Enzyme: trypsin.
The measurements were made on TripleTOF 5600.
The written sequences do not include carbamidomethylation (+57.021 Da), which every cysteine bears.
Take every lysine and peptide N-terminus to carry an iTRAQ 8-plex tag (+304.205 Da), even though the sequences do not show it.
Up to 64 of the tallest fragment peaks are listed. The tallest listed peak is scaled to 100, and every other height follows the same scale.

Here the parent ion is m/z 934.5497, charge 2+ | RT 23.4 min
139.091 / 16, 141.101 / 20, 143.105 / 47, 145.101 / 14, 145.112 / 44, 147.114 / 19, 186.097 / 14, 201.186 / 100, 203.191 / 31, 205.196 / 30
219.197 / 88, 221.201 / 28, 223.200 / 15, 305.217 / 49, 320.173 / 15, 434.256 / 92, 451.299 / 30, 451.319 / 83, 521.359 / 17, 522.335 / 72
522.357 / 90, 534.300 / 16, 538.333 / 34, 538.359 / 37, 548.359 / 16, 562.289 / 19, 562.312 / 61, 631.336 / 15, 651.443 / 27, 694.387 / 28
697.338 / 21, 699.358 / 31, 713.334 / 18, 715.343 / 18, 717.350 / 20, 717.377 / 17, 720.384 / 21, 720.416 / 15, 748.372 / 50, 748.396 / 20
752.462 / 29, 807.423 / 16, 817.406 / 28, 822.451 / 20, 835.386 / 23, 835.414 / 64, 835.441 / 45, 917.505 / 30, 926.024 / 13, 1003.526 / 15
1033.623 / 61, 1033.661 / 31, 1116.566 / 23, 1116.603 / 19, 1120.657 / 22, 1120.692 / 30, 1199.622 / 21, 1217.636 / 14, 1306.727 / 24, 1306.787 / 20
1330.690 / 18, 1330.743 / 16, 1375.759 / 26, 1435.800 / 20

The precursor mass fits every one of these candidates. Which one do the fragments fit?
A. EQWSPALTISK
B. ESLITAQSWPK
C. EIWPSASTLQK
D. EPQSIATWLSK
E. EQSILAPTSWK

Answer: A
For the b and y ions, the match counts are 14 for A, 2 for B, 3 for C, 6 for D and 4 for E.

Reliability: almost certain
Matched peaks: b(1) 434.256, y(1) 451.319, b(4) 835.414, b(2) 562.312, y(2) 538.359, y(7) 1033.661, y(8) 1120.692, b(4)-H2O 817.406, y(3) 651.443, a(3) 720.384, b(8)-H2O 1199.622, b(3) 748.396, y(9) 1306.787, b(7) 1116.603, b(9) 1330.743, b(6) 1003.526, b(8) 1217.636, precursor-NH3++ 926.024